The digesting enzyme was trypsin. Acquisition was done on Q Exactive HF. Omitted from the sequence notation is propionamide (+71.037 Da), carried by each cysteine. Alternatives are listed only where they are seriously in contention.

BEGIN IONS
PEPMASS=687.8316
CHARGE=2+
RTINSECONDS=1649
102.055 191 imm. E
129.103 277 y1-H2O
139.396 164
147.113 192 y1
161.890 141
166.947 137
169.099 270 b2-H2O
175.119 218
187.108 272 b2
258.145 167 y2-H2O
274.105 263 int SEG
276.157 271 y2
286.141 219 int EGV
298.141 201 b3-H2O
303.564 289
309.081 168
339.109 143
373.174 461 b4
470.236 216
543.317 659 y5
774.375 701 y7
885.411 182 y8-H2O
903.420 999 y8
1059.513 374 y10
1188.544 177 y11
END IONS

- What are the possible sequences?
  #1 VSEGVEGCPAVEK - 0.99

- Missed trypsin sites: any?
  It has none.